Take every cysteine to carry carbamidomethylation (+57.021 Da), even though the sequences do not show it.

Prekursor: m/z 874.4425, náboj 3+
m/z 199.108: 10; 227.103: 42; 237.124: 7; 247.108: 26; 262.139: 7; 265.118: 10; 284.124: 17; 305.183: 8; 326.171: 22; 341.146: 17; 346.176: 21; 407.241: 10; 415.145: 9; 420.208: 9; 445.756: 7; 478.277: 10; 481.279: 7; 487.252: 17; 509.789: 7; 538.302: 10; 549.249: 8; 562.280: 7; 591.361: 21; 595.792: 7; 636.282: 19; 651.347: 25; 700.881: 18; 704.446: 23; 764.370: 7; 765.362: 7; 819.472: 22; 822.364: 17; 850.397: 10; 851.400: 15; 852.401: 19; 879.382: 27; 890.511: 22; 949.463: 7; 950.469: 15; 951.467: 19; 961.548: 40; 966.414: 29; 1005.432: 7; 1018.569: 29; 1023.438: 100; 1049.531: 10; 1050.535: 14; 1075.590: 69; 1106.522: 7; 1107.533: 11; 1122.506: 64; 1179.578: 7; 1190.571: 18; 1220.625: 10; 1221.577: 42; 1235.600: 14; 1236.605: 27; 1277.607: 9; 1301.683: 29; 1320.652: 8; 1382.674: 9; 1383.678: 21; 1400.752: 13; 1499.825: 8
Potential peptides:
1) HGLVALLDAAGGPEVVVGSGWSEDSAK | 99%
PTMs: none
Calculated monoisotopic mass: 2620.3133 Da
Matched intensity: 69%
Backbone bonds with an ion: 20 of 26
Observed mass: 2620.306 Da
Residues whose order the peaks leave open: H1-V4, P13-E14, S25-K27
Fragment ions: 305.183 is y_3, 420.208 is y_4, 549.249 is y_5, 636.282 is y_6, 822.364 is y_7, 879.382 is y_8, 966.414 is y_9, 1023.438 is y_10, 1122.506 is y_11, 1221.577 is y_12, 1320.652 is y_13, 407.241 is b_4, 478.277 is b_5, 591.361 is b_6, 704.446 is b_7, 819.472 is b_8, 890.511 is b_9, 445.756 is b_9++, 961.548 is b_10, 481.279 is b_10++, 1018.569 is b_11, 509.789 is b_11++, 1075.590 is b_12, 538.302 is b_12++, 1301.683 is b_14, 651.347 is b_14++, 1400.752 is b_15, 700.881 is b_15++, 1499.825 is b_16, 1005.432 is y_10-H2O, 765.362 is y_15-NH3++, 199.108 is internal-PE-CO, 227.103 is internal-PE, 284.124 is internal-GPE, 326.171 is internal-PEV, 341.146 is internal-GGPE

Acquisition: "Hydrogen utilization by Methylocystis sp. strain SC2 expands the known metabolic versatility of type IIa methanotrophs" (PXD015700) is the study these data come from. Sample organism: Methylocystis hydrogenophila. Cleaved with trypsin. The data come from Q Exactive.